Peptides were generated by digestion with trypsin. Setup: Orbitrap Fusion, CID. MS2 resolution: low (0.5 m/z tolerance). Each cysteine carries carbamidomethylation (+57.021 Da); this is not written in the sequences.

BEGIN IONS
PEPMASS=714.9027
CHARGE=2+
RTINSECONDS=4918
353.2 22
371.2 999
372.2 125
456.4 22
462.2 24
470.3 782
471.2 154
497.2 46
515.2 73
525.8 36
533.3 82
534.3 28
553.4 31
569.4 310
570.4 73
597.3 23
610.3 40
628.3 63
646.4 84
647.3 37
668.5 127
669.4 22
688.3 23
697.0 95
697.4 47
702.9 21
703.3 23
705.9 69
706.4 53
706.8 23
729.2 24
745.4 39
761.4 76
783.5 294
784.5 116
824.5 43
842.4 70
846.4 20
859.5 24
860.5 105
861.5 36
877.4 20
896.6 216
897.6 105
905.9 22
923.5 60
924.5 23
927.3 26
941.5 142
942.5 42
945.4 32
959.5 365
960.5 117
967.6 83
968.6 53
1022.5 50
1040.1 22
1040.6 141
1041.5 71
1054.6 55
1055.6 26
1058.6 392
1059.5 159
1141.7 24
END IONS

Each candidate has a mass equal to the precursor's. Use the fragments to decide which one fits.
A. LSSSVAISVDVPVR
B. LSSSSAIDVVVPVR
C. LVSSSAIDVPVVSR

Candidate B, LSSSSAIDVVVPVR. Tally of matched b and y ions: 7 for A, 16 for B and 0 for C.

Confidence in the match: 99%
Peak annotations: y3 (371.2), y4 (470.3), y5 (569.4), y6 (668.5), y7 (783.5), y8 (896.6), y9 (967.6), y10 (1054.6), y11 (1141.7), b5 (462.2), b6 (533.3), b7 (646.4), b8 (761.4), b9 (860.5), b10 (959.5), b11 (1058.6), y3-H2O (353.2), b6-H2O (515.2), b9-H2O (842.4), b10-H2O (941.5), b11-H2O (1040.6), y3 isotope (372.2), y4 isotope (471.2), b6 isotope (534.3), y5 isotope (570.4), b7 isotope (647.3), y6 isotope (669.4), y7 isotope (784.5), b9 isotope (861.5), y8 isotope (897.6), b10-H2O isotope (942.5), b10 isotope (960.5), y9 isotope (968.6), b11-H2O isotope (1041.5), y10 isotope (1055.6), b11 isotope (1059.5)